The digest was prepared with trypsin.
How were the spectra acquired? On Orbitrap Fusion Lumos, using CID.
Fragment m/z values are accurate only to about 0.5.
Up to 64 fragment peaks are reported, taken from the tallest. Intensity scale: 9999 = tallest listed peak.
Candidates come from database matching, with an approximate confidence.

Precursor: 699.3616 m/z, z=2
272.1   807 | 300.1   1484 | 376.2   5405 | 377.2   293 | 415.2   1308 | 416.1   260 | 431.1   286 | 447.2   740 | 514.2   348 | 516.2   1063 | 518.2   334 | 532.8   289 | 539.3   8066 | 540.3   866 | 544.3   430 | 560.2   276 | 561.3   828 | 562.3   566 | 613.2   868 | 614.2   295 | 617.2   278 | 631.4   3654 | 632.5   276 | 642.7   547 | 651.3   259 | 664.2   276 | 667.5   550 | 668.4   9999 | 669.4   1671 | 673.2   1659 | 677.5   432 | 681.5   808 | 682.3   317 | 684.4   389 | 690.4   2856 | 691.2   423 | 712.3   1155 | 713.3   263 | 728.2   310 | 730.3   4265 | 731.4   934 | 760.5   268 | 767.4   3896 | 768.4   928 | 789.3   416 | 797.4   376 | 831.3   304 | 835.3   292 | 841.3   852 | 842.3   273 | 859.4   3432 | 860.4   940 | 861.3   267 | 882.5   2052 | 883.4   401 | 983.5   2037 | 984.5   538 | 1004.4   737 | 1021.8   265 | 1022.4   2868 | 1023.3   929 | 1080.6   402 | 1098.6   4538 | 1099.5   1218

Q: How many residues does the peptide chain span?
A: Number of residues: 9.

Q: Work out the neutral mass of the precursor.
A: Subtract 1.00728 from the m/z and multiply the result by 2: 1396.709 Da.

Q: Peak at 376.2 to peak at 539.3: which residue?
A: The residue matching the gap of 163.1 is tyrosine (Y), residue mass 163.1.

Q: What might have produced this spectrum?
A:
1) LWDTDVEYK[TMT6plex]	0.99

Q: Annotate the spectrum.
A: 376.2 y1, 539.3 y2, 668.4 y3, 767.4 y4, 882.5 y5, 983.5 y6, 1098.6 y7, 300.1 b2, 415.2 b3, 516.2 b4, 631.4 b5, 730.3 b6, 859.4 b7, 1022.4 b8, 651.3 y3-17, 1080.6 y7-18, 613.2 b5-18, 712.3 b6-18, 841.3 b7-18, 1004.4 b8-18, 272.1 a2, 831.3 a7, 690.4 p-18(2+), 377.2 y1 iso1, 416.1 b3 iso1, 540.3 y2 iso1, 614.2 b5-18 iso1, 632.5 b5 iso1, 669.4 y3 iso1, 713.3 b6-18 iso1, 731.4 b6 iso1, 768.4 y4 iso1, 842.3 b7-18 iso1, 860.4 b7 iso1, 883.4 y5 iso1, 984.5 y6 iso1, 1023.3 b8 iso1, 1099.5 y7 iso1